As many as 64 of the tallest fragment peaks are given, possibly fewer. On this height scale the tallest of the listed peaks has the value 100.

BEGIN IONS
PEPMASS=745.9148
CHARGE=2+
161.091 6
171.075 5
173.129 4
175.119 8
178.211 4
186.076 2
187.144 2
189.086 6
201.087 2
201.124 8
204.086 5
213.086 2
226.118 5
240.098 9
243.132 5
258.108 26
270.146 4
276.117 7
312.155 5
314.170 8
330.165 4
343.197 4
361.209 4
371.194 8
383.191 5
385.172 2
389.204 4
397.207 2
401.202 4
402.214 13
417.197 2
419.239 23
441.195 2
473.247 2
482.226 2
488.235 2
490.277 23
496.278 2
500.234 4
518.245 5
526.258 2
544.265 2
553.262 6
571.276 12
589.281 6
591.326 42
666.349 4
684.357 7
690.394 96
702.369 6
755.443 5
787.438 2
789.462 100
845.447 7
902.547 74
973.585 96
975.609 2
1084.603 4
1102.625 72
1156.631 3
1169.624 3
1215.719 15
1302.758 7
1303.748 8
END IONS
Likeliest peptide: TSSLEALVVTAPFR 99%
Modifications: none; Formula: C67H111N17O21; Bond coverage: 11 of 13; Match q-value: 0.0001; Neutral mass: 1489.815 Da; Order not fixed by the main ion series: T1-S2, P12-F13
Ions assigned:
a2+ 161.091
b2-H2O+ 171.075
internal-SL-CO 173.129
y1+ 175.119
b2+ 189.086
internal-EA 201.087
internal-SL 201.124
internal-LE 243.132
b3-H2O+ 258.108
internal-TAP 270.146
b3+ 276.117
internal-SLE-H2O 312.155
internal-LEA 314.170
internal-SLE 330.165
a4+ 361.209
b4-H2O+ 371.194
b4+ 389.204
internal-SLEA 401.202
y3-NH3+ 402.214
internal-SSLE 417.197
y3+ 419.239
y4-NH3+ 473.247
y4+ 490.277
b5-H2O+ 500.234
b5+ 518.245
b6-H2O+ 571.276
b6+ 589.281
y5+ 591.326
b7-H2O+ 684.357
y6+ 690.394
b7+ 702.369
y7+ 789.462
y8+ 902.547
y9+ 973.585
y10+ 1102.625
y11+ 1215.719

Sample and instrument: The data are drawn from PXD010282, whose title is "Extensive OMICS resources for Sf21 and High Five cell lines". Species in the dataset: Spodoptera frugiperda and Trichoplusia ni. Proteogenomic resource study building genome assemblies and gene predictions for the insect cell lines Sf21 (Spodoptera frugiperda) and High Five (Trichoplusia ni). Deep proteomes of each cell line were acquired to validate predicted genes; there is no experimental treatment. Conditions of this sample: strain: High Five; material: cells; extract: tryptic peptides, high pH reversed-phase prefractionated; method: MaxQuant Andromeda peak list, HCD FTMS. The peptides come from proteins digested with trypsin. Where isotope peaks gave a fragment's charge, it was converted to its singly charged m/z.